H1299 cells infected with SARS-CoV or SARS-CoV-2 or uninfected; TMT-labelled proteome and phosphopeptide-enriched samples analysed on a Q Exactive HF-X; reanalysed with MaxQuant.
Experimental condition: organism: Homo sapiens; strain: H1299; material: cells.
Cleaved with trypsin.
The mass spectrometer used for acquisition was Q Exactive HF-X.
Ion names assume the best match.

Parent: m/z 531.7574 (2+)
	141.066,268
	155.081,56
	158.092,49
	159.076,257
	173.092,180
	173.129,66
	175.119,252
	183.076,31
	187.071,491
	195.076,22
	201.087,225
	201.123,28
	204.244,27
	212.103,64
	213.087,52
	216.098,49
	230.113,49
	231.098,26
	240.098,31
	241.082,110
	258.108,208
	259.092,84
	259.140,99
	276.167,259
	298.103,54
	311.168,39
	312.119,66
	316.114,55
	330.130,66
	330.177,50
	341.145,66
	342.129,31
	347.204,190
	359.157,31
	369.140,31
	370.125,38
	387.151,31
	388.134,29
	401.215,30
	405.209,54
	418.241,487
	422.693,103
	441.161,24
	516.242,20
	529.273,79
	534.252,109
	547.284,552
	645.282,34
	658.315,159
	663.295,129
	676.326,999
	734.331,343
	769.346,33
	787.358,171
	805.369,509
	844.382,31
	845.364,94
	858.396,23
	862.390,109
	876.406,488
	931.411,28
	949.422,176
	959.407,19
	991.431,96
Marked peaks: 276.167 is y2+; 175.119 is y1+; 259.140 is y2-NH3+; 341.145 is b3-H2O+; 405.209 is y3+; 158.092 is y1-NH3+; 230.113 is y4-NH3++; 359.157 is b3+; 342.129 is b3-NH3+
Best hit: (+42.01)-QTSLDAETR (weak) / (+42.01)-QSTLDAETR (weak)
The order of two neighbouring residues is in doubt.
Neutral mass: 1061.500 Da